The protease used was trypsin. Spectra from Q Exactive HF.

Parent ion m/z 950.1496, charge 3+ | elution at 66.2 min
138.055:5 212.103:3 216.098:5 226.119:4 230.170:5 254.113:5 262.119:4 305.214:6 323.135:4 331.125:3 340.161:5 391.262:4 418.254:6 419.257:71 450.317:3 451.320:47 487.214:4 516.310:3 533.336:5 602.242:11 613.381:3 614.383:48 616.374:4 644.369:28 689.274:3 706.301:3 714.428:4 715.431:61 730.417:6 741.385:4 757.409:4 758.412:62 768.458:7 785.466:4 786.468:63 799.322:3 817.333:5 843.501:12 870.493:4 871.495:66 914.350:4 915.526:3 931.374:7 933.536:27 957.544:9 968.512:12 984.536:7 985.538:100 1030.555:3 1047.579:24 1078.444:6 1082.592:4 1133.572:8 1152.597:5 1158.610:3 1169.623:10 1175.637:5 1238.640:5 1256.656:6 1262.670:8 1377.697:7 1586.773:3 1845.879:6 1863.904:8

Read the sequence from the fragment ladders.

A neutral mass of 2847.427 Da follows from the precursor at m/z 950.1496 with charge 3+.

y ladder as read from the C-terminus, with water plus a proton (19.018) as the base:
y1 451.320: +432.302 = K(+304.21)
y2 614.383: +163.063 = Y
y3 715.431: +101.048 = T
y4 786.468: +71.037 = A
y5 933.536: +147.068 = F
y6 1047.579: +114.043 = N
y7 1175.637: +128.058 = Q
y8 1262.670: +87.033 = S
y9 1377.697: +115.027 = maybe D
y 1863.904: +486.207 = an unresolved gap
Step from the last y ion to MH+: 984.53 = an unresolved gap

With a proton (1.007) as the starting point, the b ladder from the N-terminus reads:
b1 419.257: +418.250 = N with the terminal +304.21
b2 516.310: +97.053 = P
b3 644.369: +128.059 = Q
b4 758.412: +114.043 = N
b5 871.495: +113.083 = L/I
b6 985.538: +114.043 = N
b7 1082.592: +97.054 = P
b8 1169.623: +87.031 = S
b9 1256.656: +87.033 = S
b 1586.773: +330.117 = an unresolved gap

The complement of y 1377.697 lies 215.09 from b 1256.656: possibly N + T, or Q + S

Sequence with mass gaps: [TMTpro]-NPQNLNPSS<215.09><115.027>SQNFATYK[TMTpro]. Any L could be I.

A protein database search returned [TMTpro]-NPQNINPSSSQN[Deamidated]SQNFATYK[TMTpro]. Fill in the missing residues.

The gap of 215.09 is SQ, calculated 215.091.
The gap of 115.027 is N[Deamidated], calculated 115.027.
Peptide mass: 2847.428 Da (calculated).

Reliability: confident
Fragment ions: b6 985.538, b1 419.257, b5 871.495, y4 786.468, b4 758.412, y3 715.431, y2 614.383, y1 451.320, b3 644.369, y5 933.536, y6 1047.579, a5 843.501, b6-NH3 968.512, int PSSSQN[Deamidated] 602.242, b8 1169.623, a6 957.544, y14 1863.904, y8 1262.670, y4-H2O 768.458, y9 1377.697, intact tag 305.214, y14-H2O 1845.879, b9 1256.656, a4 730.417, int PQN 340.161, y7 1175.637, b8-NH3 1152.597, int SQ 216.098, b9-H2O 1238.640, a1 391.262, int PQ 226.119, b4-NH3 741.385, b7 1082.592, int PSSSQ 487.214, a3 616.374, int NF 262.119, int SQN[Deamidated] 331.125, b2 516.310, y6-NH3 1030.555, y5-H2O 915.526, int NP 212.103, b12 1586.773, y7-NH3 1158.610